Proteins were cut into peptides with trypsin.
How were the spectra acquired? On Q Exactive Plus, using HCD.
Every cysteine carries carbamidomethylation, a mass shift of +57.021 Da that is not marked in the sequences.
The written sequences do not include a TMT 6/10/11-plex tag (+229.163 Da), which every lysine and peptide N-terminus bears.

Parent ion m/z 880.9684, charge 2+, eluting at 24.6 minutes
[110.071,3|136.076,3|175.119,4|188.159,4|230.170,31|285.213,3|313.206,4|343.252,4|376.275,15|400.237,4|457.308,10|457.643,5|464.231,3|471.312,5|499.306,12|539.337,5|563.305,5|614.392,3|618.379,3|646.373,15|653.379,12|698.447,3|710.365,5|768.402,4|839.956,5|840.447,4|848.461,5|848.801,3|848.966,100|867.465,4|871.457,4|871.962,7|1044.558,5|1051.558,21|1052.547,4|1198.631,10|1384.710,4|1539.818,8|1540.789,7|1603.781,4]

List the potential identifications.
M(ox)SVFPSVDNYK
Estimated confidence: 0.99

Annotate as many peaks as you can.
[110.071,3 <unassigned>|136.076,3 <Imm-Y>|175.119,4 <unassigned>|188.159,4 <unassigned>|230.170,31 <cleaved tag>|285.213,3 <unassigned>|313.206,4 <unassigned>|343.252,4 <unassigned>|376.275,15 <y(1)>|400.237,4 <b(2)-CH4SO>|457.308,10 <unassigned>|457.643,5 <unassigned>|464.231,3 <b(2)>|471.312,5 <unassigned>|499.306,12 <b(3)-CH4SO>|539.337,5 <y(2)>|563.305,5 <b(3)>|614.392,3 <unassigned>|618.379,3 <unassigned>|646.373,15 <b(4)-CH4SO>|653.379,12 <y(3)>|698.447,3 <unassigned>|710.365,5 <b(4)>|768.402,4 <y(4)>|839.956,5 <unassigned>|840.447,4 <unassigned>|848.461,5 <unassigned>|848.801,3 <unassigned>|848.966,100 <prec-CH4SO^2>|867.465,4 <y(5)>|871.457,4 <unassigned>|871.962,7 <prec-H2O^2>|1044.558,5 <b(8)-CH4SO>|1051.558,21 <y(7)>|1052.547,4 <unassigned>|1198.631,10 <y(8)>|1384.710,4 <y(10)>|1539.818,8 <unassigned>|1540.789,7 <unassigned>|1603.781,4 <unassigned>]

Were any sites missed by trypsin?
No missed sites.

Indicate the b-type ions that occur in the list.
b2, b3 and b4.

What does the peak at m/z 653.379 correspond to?
The signal at m/z 653.379 corresponds to y(3), namely the last 3 residues (NYK), charge 1+.